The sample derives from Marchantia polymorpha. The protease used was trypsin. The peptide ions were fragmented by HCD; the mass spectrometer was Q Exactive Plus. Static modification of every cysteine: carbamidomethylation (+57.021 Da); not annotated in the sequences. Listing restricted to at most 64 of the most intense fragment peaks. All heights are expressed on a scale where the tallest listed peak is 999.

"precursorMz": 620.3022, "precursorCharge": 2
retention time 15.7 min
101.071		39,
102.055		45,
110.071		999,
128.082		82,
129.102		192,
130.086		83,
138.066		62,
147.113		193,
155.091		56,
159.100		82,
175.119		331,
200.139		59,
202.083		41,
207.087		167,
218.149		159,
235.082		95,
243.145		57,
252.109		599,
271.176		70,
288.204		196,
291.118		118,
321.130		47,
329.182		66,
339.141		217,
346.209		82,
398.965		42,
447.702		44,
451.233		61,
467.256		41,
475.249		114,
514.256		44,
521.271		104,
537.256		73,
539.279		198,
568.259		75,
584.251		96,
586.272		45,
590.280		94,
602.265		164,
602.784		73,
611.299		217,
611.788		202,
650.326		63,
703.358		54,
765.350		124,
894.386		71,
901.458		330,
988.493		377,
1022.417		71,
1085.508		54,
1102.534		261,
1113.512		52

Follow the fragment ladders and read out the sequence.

A precursor at m/z 620.3022 with charge 2+ means a neutral mass of 1238.590 Da.

For the y series, read from the C-terminus and start from water plus a proton (19.018):
y1 147.113: +128.095 = K
y2 218.149: +71.036 = A
y3 346.209: +128.060 = Q
y4 475.249: +129.040 = E
y5 590.280: +115.031 = D
y6 703.358: +113.078 = L/I
y8 901.458: +198.100 = a gap that may be P + T (this step gives no order)
y9 988.493: +87.035 = S
y10 1102.534: +114.041 = N
The gap from the last y ion to the whole peptide (MH+) is 137.06, which corresponds to H

The b series is read from the N-terminus and starts from a proton (1.007):
b2 252.109: +251.102 = a gap that may be H + N (this step gives no order)
b3 339.141: +87.032 = S
b? 650.326: +311.185 = residues not identified by this step
b? 765.350: +115.024 = D
b? 894.386: +129.036 = E
From: last b ion; to: whole peptide (MH+ - H2O); difference: 327.20 = residues not identified by this step

Combined: HNS[gap 198.100]LDEQAK. These steps give only the mass of each gap. L = Leu or Ile.

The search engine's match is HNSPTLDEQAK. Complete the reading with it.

The gap of 198.100 is PT, calculated 198.100.
Calculated mass 1238.589 Da; observed 1238.590 Da.

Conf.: 99%
Labelled peaks: 101.07 [imm(Q)], 102.06 [imm(E)], 110.07 [imm(H)], 129.10 [y1-H2O], 130.09 [y1-NH3], 147.11 [y1], 200.14 [y2-H2O], 202.08 [NS internal], 218.15 [y2], 235.08 [b2-NH3], 252.11 [b2], 321.13 [b3-H2O], 329.18 [y3-NH3], 339.14 [b3], 346.21 [y3], 447.70 [b8²⁺], 451.23 [y8²⁺], 475.25 [y4], 590.28 [y5], 611.30 [prec-H2O²⁺], 611.79 [prec-NH3²⁺], 650.33 [b6], 703.36 [y6], 765.35 [b7], 894.39 [b8], 901.46 [y8], 988.49 [y9], 1085.51 [y10-NH3], 1102.53 [y10]